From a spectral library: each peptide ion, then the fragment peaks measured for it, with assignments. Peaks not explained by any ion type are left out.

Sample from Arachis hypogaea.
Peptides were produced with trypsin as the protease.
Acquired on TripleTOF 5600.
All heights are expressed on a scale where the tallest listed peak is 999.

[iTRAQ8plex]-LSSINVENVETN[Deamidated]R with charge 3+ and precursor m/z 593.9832
158.0919 207 y1-NH3
175.1195 616 y1
186.1247 326 internal NV-CO
214.1193 186 internal NV
244.0944 121 internal EN
272.1360 175 y2-H2O
273.1171 173 y2-NH3
290.1465 463 y2
305.2110 130 intact tag
374.1626 155 y3-NH3
391.1945 464 y3
418.2964 910 b1
487.3177 376 b2-H2O
505.3251 285 b2
520.2365 550 y4
564.3709 141 a3
574.3440 874 b3-H2O
592.3591 923 b3
619.3028 294 y5
705.4370 252 b4
733.3525 662 y6
819.4821 999 b5
844.3754 210 y7-H2O
862.4011 303 y7
Match confidence: 98%

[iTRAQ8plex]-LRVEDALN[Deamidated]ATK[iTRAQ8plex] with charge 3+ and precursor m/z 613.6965
305.2138 675 intact tag
451.3176 999 y1
552.3589 305 y2
557.3664 303 b2-NH3
738.4417 289 y4
917.5338 418 b5
988.5748 511 b6
1101.6436 317 b7
1216.6913 895 b8
Match confidence: 95%